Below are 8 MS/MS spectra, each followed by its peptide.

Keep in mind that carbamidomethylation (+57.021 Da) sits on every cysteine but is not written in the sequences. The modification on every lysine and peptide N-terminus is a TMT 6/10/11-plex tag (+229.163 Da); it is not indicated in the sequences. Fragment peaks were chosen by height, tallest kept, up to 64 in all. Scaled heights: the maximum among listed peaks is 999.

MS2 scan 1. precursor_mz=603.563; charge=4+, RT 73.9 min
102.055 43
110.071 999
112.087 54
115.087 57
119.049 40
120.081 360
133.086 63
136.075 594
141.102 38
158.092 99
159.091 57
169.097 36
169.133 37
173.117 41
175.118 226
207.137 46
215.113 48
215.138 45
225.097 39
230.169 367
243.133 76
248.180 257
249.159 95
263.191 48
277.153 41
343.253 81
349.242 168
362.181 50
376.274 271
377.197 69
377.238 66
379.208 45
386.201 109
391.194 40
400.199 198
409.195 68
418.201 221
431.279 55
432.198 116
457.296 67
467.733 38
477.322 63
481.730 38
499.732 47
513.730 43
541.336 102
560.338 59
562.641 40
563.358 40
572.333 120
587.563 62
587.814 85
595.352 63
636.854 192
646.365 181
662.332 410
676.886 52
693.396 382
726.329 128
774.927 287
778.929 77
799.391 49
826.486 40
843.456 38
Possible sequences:
1. FM[+15.9949]SDHYLEVLREPAVFGR (99%)
Theoretical neutral mass: 2410.2306 Da
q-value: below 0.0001
Protein: Kelch repeat and BTB domain-containing protein 11 (Kbtbd11, Q8BNW9)
Measured neutral mass: 2410.223 Da
Interpreted peaks:
102.055 43 E immonium
110.071 999 H immonium
112.087 54 R-17 immonium
115.087 57 ?
119.049 40 ?
120.081 360 F immonium
133.086 63 ?
136.075 594 Y immonium
141.102 38 int PA-28
158.092 99 y1-17
159.091 57 ?
169.097 36 int PA
169.133 37 ?
173.117 41 ?
175.118 226 y1
207.137 46 ?
215.113 48 y2-17
215.138 45 int LE-28
225.097 39 ?
230.169 367 cleaved tag
243.133 76 int LE
248.180 257 ?
249.159 95 int YL-28
263.191 48 ?
277.153 41 int YL
343.253 81 ?
349.242 168 a1
362.181 50 y3-17
376.274 271 ?
377.197 69 ?
377.238 66 b1
379.208 45 y3
386.201 109 ?
391.194 40 ?
400.199 198 ?
409.195 68 ?
418.201 221 ?
431.279 55 ?
432.198 116 b5(2+)
457.296 67 ?
467.733 38 ?
477.322 63 ?
481.730 38 ?
499.732 47 ?
513.730 43 b6(2+)
541.336 102 ?
560.338 59 ?
562.641 40 y14(3+)
563.358 40 ?
572.333 120 y10(2+)
587.563 62 precursor-64(4+)
587.814 85 precursor-64(4+) iso1
595.352 63 ?
636.854 192 y11(2+)
646.365 181 y6
662.332 410 b4-64
676.886 52 ?
693.396 382 y12(2+)
726.329 128 b4
774.927 287 y13(2+)
778.929 77 ?
799.391 49 b5-64
826.486 40 ?
843.456 38 y14(2+)

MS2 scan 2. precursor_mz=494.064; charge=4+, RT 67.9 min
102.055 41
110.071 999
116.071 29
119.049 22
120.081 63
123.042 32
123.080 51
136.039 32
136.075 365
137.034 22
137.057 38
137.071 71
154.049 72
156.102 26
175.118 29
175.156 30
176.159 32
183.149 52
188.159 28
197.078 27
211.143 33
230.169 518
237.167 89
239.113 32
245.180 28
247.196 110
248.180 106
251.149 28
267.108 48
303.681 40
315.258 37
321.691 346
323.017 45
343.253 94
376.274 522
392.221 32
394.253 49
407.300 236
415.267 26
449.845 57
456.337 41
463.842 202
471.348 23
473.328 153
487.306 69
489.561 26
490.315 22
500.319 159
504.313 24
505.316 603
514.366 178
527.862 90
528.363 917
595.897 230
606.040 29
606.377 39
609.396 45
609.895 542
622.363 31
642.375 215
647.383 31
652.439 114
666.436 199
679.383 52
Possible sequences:
1. LLKLEYLHEK (99%)
Theoretical neutral mass: 1972.2330 Da
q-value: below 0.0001
Protein: snRNA-activating protein complex subunit 4 (Snapc4, Q8BP86)
Measured neutral mass: 1972.227 Da
Interpreted peaks:
102.055 41 E immonium
110.071 999 H immonium
116.071 29 ?
119.049 22 ?
120.081 63 ?
123.042 32 ?
123.080 51 ?
136.039 32 ?
136.075 365 Y immonium
137.034 22 ?
137.057 38 ?
137.071 71 ?
154.049 72 ?
156.102 26 ?
175.118 29 ?
175.156 30 ?
176.159 32 ?
183.149 52 ?
188.159 28 ?
197.078 27 ?
211.143 33 ?
230.169 518 cleaved tag
237.167 89 ?
239.113 32 int HE-28
245.180 28 ?
247.196 110 ?
248.180 106 ?
251.149 28 int LH
267.108 48 int HE
303.681 40 ?
315.258 37 a1
321.691 346 y3(2+)
323.017 45 ?
343.253 94 b1
376.274 522 y1
392.221 32 ?
394.253 49 ?
407.300 236 b3(2+)
415.267 26 ?
449.845 57 ?
456.337 41 b2
463.842 202 b4(2+)
471.348 23 int LK
473.328 153 ?
487.306 69 y2-18
489.561 26 precursor-18(4+)
490.315 22 b8(3+)
500.319 159 ?
504.313 24 ?
505.316 603 y2
514.366 178 ?
527.862 90 ?
528.363 917 b5(2+)
595.897 230 ?
606.040 29 ?
606.377 39 ?
609.396 45 ?
609.895 542 b6(2+)
622.363 31 ?
642.375 215 y3
647.383 31 ?
652.439 114 ?
666.436 199 b7(2+)
679.383 52 ?

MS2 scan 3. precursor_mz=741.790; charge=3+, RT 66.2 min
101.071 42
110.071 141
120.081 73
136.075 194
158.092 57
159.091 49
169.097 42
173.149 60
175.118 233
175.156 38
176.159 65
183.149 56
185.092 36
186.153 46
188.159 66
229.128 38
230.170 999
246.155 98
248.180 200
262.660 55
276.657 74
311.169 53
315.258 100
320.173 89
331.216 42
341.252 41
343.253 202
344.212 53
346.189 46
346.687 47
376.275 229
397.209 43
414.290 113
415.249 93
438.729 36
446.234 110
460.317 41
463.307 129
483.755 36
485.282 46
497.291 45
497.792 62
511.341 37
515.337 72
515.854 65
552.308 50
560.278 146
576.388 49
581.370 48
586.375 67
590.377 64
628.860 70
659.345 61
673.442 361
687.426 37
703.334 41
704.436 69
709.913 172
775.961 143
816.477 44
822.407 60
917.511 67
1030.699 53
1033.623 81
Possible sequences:
1. LATATETYIKPISK (99%)
Theoretical neutral mass: 2222.3495 Da
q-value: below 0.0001
Protein: Unconventional myosin-Va (Myo5a, Q99104)
Measured neutral mass: 2222.348 Da
Interpreted peaks:
101.071 42 ?
110.071 141 ?
120.081 73 ?
136.075 194 Y immonium
158.092 57 ?
159.091 49 ?
169.097 42 ?
173.149 60 ?
175.118 233 ?
175.156 38 ?
176.159 65 ?
183.149 56 ?
185.092 36 ?
186.153 46 ?
188.159 66 ?
229.128 38 ?
230.170 999 cleaved tag
246.155 98 ?
248.180 200 ?
262.660 55 ?
276.657 74 ?
311.169 53 ?
315.258 100 a1
320.173 89 ?
331.216 42 ?
341.252 41 ?
343.253 202 b1
344.212 53 ?
346.189 46 ?
346.687 47 ?
376.275 229 y1
397.209 43 ?
414.290 113 b2
415.249 93 ?
438.729 36 ?
446.234 110 ?
460.317 41 ?
463.307 129 y2
483.755 36 ?
485.282 46 ?
497.291 45 ?
497.792 62 ?
511.341 37 ?
515.337 72 b3
515.854 65 y5(2+)
552.308 50 ?
560.278 146 ?
576.388 49 y3
581.370 48 ?
586.375 67 b4
590.377 64 ?
628.860 70 ?
659.345 61 ?
673.442 361 y4
687.426 37 b5
703.334 41 ?
704.436 69 ?
709.913 172 ?
775.961 143 b10(2+)
816.477 44 ?
822.407 60 ?
917.511 67 b7
1030.699 53 y5
1033.623 81 ?

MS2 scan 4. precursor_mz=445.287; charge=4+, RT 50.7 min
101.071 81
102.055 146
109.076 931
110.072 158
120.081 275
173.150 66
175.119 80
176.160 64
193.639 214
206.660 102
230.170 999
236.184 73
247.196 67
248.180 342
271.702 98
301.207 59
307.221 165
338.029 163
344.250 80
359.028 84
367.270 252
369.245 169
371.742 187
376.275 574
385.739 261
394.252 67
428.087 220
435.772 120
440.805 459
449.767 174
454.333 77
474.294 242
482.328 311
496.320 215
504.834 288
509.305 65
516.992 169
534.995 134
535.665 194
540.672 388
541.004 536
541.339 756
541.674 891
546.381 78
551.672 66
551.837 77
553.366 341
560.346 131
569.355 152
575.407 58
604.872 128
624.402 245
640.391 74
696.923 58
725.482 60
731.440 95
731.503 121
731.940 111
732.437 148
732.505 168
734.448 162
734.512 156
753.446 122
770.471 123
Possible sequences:
1. RLAAEQFKK (99%)
Theoretical neutral mass: 1777.1183 Da
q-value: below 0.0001
Protein: A-kinase anchor protein 8 (Akap8, Q9DBR0)
Measured neutral mass: 1777.119 Da
Interpreted peaks:
101.071 81 Q immonium
102.055 146 E immonium
109.076 931 ?
110.072 158 ?
120.081 275 F immonium
173.150 66 ?
175.119 80 ?
176.160 64 ?
193.639 214 b1(2+)
206.660 102 ?
230.170 999 cleaved tag
236.184 73 ?
247.196 67 ?
248.180 342 ?
271.702 98 ?
301.207 59 ?
307.221 165 ?
338.029 163 ?
344.250 80 ?
359.028 84 ?
367.270 252 y2(2+)
369.245 169 ?
371.742 187 ?
376.275 574 y1
385.739 261 b5(2+)
394.252 67 ?
428.087 220 ?
435.772 120 ?
440.805 459 y3(2+)
449.767 174 b6(2+)
454.333 77 ?
474.294 242 ?
482.328 311 b2-17
496.320 215 y4-17(2+)
504.834 288 y4(2+)
509.305 65 ?
516.992 169 ?
534.995 134 ?
535.665 194 ?
540.672 388 ?
541.004 536 ?
541.339 756 ?
541.674 891 ?
546.381 78 ?
551.672 66 ?
551.837 77 ?
553.366 341 b3-17
560.346 131 y5-18(2+)
569.355 152 y5(2+)
575.407 58 ?
604.872 128 y6(2+)
624.402 245 b4-17
640.391 74 y7(2+)
696.923 58 ?
725.482 60 ?
731.440 95 ?
731.503 121 ?
731.940 111 ?
732.437 148 ?
732.505 168 ?
734.448 162 ?
734.512 156 ?
753.446 122 b5-17
770.471 123 b5

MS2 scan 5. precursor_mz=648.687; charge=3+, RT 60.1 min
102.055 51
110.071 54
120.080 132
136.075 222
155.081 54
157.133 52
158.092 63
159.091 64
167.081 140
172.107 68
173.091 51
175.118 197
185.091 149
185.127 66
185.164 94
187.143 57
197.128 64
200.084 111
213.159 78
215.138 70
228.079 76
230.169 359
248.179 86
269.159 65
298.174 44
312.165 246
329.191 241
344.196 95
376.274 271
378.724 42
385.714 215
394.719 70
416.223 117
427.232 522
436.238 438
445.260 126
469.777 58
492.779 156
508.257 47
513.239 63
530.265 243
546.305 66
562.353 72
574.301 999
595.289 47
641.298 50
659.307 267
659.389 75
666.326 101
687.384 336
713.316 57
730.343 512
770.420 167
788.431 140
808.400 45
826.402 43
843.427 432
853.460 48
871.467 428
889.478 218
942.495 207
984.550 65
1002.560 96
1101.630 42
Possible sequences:
1. GSAEITTLVLAENSPGR (99%)
Theoretical neutral mass: 1943.0527 Da
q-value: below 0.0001
Protein: Structural maintenance of chromosomes flexible hinge domain-containing protein 1 (Smchd1, Q6P5D8)
Measured neutral mass: 1943.039 Da
Interpreted peaks:
102.055 51 E immonium
110.071 54 ?
120.080 132 ?
136.075 222 ?
155.081 54 int PG
157.133 52 int LA-28
158.092 63 y1-17
159.091 64 ?
167.081 140 int SP-18
172.107 68 ?
173.091 51 ?
175.118 197 y1
185.091 149 int SP
185.127 66 int LA
185.164 94 int LV-28
187.143 57 int IT-28
197.128 64 int IT-18
200.084 111 ?
213.159 78 int LV
215.138 70 int IT
228.079 76 ?
230.169 359 cleaved tag
248.179 86 ?
269.159 65 ?
298.174 44 ?
312.165 246 y3-17
329.191 241 y3
344.196 95 ?
376.274 271 ?
378.724 42 ?
385.714 215 ?
394.719 70 ?
416.223 117 y4
427.232 522 ?
436.238 438 ?
445.260 126 b3
469.777 58 ?
492.779 156 ?
508.257 47 ?
513.239 63 y5-17
530.265 243 y5
546.305 66 a4
562.353 72 ?
574.301 999 b4
595.289 47 ?
641.298 50 y6-18
659.307 267 y6
659.389 75 a5
666.326 101 ?
687.384 336 b5
713.316 57 y7-17
730.343 512 y7
770.420 167 b6-18
788.431 140 b6
808.400 45 ?
826.402 43 y8-17
843.427 432 y8
853.460 48 ?
871.467 428 b7-18
889.478 218 b7
942.495 207 y9
984.550 65 b8-18
1002.560 96 b8
1101.630 42 b9

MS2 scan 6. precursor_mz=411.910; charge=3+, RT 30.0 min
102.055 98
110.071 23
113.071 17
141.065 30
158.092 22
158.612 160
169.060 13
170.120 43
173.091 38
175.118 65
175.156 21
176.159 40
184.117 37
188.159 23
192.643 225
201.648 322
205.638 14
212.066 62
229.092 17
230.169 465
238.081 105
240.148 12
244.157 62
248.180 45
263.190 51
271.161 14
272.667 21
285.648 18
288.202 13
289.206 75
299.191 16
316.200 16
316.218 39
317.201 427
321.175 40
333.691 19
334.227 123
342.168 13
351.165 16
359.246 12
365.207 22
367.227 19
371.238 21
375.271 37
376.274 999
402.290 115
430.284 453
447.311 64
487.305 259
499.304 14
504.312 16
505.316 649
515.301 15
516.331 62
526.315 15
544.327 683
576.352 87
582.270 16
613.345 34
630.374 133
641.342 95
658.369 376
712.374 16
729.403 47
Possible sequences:
1. SINNAEK (99%)
Theoretical neutral mass: 1232.7130 Da
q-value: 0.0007
Protein: Small ribosomal subunit protein uS8 (Rps15a, P62245)
Measured neutral mass: 1232.708 Da
Interpreted peaks:
102.055 98 E immonium
110.071 23 ?
113.071 17 ?
141.065 30 ?
158.092 22 ?
158.612 160 ?
169.060 13 ?
170.120 43 ?
173.091 38 ?
175.118 65 ?
175.156 21 ?
176.159 40 ?
184.117 37 ?
188.159 23 ?
192.643 225 ?
201.648 322 ?
205.638 14 ?
212.066 62 ?
229.092 17 int NN
230.169 465 cleaved tag
238.081 105 ?
240.148 12 ?
244.157 62 y2-18(2+)
248.180 45 ?
263.190 51 ?
271.161 14 ?
272.667 21 ?
285.648 18 ?
288.202 13 ?
289.206 75 a1
299.191 16 ?
316.200 16 ?
316.218 39 ?
317.201 427 b1
321.175 40 ?
333.691 19 ?
334.227 123 ?
342.168 13 ?
351.165 16 ?
359.246 12 y1-17
365.207 22 ?
367.227 19 ?
371.238 21 ?
375.271 37 ?
376.274 999 y1
402.290 115 a2
430.284 453 b2
447.311 64 ?
487.305 259 y2-18
499.304 14 ?
504.312 16 ?
505.316 649 y2
515.301 15 ?
516.331 62 a3
526.315 15 b3-18
544.327 683 b3
576.352 87 y3
582.270 16 ?
613.345 34 ?
630.374 133 a4
641.342 95 b4-17
658.369 376 b4
712.374 16 b5-17
729.403 47 b5

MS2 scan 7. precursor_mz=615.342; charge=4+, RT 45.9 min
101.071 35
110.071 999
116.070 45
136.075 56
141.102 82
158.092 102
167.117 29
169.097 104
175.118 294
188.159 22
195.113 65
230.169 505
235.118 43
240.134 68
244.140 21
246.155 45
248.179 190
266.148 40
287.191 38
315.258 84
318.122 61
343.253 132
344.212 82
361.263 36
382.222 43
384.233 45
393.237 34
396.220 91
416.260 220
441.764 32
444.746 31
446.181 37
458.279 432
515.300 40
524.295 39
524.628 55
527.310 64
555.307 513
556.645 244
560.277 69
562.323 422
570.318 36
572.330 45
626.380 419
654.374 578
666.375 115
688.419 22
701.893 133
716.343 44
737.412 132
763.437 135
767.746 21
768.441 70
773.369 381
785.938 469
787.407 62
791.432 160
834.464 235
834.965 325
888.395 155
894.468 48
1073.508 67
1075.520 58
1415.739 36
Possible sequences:
1. GGPNVHPPAATSKPSADQIR (99%)
Theoretical neutral mass: 2457.3494 Da
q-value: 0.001
Protein: PHD finger protein 3 (Phf3, B2RQG2)
Measured neutral mass: 2457.339 Da
Interpreted peaks:
101.071 35 Q immonium
110.071 999 H immonium
116.070 45 ?
136.075 56 ?
141.102 82 int PA-28
158.092 102 y1-17
167.117 29 int PP-28
169.097 104 int PA
175.118 294 y1
188.159 22 ?
195.113 65 int PP
230.169 505 cleaved tag
235.118 43 int HP
240.134 68 int PAA
244.140 21 ?
246.155 45 ?
248.179 190 ?
266.148 40 y4(2+)
287.191 38 b1
315.258 84 ?
318.122 61 ?
343.253 132 ?
344.212 82 b2
361.263 36 ?
382.222 43 ?
384.233 45 ?
393.237 34 ?
396.220 91 b6(2+)
416.260 220 y3
441.764 32 ?
444.746 31 b7(2+)
446.181 37 ?
458.279 432 ?
515.300 40 ?
524.295 39 y13(3+)
524.628 55 y13(3+) iso1
527.310 64 a4
555.307 513 b4
556.645 244 y14(3+)
560.277 69 ?
562.323 422 ?
570.318 36 ?
572.330 45 y8(2+)
626.380 419 a5
654.374 578 b5
666.375 115 y10(2+)
688.419 22 ?
701.893 133 y11(2+)
716.343 44 ?
737.412 132 y12(2+)
763.437 135 a6
767.746 21 ?
768.441 70 ?
773.369 381 ?
785.938 469 y13(2+)
787.407 62 ?
791.432 160 b6
834.464 235 y14(2+)
834.965 325 y14(2+) iso1
888.395 155 ?
894.468 48 ?
1073.508 67 ?
1075.520 58 ?
1415.739 36 ?

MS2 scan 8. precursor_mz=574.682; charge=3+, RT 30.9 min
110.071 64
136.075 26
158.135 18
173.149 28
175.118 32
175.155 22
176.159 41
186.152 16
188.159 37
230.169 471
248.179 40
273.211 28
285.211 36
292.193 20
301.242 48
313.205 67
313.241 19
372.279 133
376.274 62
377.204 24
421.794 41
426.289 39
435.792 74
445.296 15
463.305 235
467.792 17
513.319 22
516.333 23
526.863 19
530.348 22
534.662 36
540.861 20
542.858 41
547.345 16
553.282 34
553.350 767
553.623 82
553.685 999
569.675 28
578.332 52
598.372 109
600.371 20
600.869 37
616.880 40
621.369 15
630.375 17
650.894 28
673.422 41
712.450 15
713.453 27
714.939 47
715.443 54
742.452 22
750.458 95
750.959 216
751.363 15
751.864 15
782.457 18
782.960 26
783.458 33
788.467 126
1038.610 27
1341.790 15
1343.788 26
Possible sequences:
1. M[+15.9949]ISKPIDSK (90%)
Theoretical neutral mass: 1721.0366 Da
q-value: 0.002
Protein: Structural maintenance of chromosomes flexible hinge domain-containing protein 1 (Smchd1, Q6P5D8)
Measured neutral mass: 1721.024 Da
Interpreted peaks:
110.071 64 ?
136.075 26 ?
158.135 18 ?
173.149 28 ?
175.118 32 ?
175.155 22 ?
176.159 41 ?
186.152 16 ?
188.159 37 ?
230.169 471 cleaved tag
248.179 40 ?
273.211 28 ?
285.211 36 ?
292.193 20 ?
301.242 48 ?
313.205 67 ?
313.241 19 ?
372.279 133 ?
376.274 62 y1
377.204 24 b1
421.794 41 ?
426.289 39 b2-64
435.792 74 ?
445.296 15 y2-18
463.305 235 y2
467.792 17 b4(2+)
513.319 22 b3-64
516.333 23 ?
526.863 19 ?
530.348 22 ?
534.662 36 ?
540.861 20 ?
542.858 41 ?
547.345 16 ?
553.282 34 ?
553.350 767 precursor-64(3+)
553.623 82 ?
553.685 999 precursor-64(3+) iso1
569.675 28 ?
578.332 52 y3
598.372 109 ?
600.371 20 ?
600.869 37 ?
616.880 40 y7(2+)
621.369 15 b7-18(2+)
630.375 17 b7(2+)
650.894 28 ?
673.422 41 y8(2+)
712.450 15 ?
713.453 27 ?
714.939 47 ?
715.443 54 ?
742.452 22 ?
750.458 95 ?
750.959 216 ?
751.363 15 ?
751.864 15 ?
782.457 18 ?
782.960 26 ?
783.458 33 ?
788.467 126 y5
1038.610 27 ?
1341.790 15 ?
1343.788 26 ?

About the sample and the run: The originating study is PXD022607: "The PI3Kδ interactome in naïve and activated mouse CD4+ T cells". This sample is of Mus musculus origin. Conditions of this sample: material: CD4+ T cell blasts; extract: streptavidin affinity purification; mixed: p110δ-AviTag vs control pull-down, unstimulated vs TCR-stimulated. Cleavage enzyme: trypsin. Tandem mass spectra were obtained on Q Exactive Plus by means of HCD fragmentation.